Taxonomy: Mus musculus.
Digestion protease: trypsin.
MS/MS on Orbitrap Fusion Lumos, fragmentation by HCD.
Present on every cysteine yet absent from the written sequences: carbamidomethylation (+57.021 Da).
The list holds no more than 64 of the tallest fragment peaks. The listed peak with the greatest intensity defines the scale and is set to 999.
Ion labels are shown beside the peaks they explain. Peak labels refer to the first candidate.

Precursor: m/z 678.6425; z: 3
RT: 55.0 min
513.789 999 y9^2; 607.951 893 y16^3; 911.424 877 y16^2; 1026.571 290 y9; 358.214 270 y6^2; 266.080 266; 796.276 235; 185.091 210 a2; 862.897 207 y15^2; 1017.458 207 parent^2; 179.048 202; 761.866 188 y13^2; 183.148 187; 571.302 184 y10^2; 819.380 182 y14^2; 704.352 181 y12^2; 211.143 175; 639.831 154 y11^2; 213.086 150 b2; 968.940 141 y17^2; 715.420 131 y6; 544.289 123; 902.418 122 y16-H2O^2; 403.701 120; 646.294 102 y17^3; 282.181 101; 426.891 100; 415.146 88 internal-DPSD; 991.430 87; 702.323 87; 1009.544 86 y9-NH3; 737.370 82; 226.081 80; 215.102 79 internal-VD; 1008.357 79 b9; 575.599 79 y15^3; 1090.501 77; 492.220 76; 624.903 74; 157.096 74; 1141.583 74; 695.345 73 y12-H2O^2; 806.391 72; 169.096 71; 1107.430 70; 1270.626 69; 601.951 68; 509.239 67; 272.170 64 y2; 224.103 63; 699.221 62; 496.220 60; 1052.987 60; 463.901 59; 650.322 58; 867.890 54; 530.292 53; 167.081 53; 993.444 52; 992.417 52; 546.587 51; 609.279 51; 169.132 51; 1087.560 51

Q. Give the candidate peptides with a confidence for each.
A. {"PDPSDDEHDPVDSISRPR": "99%"}